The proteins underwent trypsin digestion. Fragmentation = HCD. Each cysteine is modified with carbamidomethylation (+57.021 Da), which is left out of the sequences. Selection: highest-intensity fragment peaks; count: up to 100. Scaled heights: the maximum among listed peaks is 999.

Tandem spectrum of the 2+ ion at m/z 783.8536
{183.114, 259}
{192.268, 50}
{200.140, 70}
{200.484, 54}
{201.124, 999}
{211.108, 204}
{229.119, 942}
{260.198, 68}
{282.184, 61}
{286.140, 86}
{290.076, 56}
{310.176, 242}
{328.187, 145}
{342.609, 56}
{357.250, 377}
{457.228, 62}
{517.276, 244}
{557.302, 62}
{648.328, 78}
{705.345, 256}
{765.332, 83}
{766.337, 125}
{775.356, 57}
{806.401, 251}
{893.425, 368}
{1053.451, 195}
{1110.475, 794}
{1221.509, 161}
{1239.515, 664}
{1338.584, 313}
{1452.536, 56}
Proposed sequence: EVVEGCSTGMCPLK (0.99)
Modified residues: only the fixed ones; Formula: C63H107N17O23S3; Theoretical neutral mass: 1565.6888 Da; Bonds covered: 11 of 13; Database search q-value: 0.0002; Neutral mass: 1565.693 Da
Assignments:
201.12 a2
211.11 b2-H2O
229.12 b2
260.20 y2
286.14 int(VEG)
310.18 b3-H2O
328.19 b3
357.25 y3
457.23 b4
517.28 y4
648.33 y5
705.35 y6
806.40 y7
893.43 y8
1053.45 y9
1110.48 y10
1221.51 y11-H2O
1239.52 y11
1338.58 y12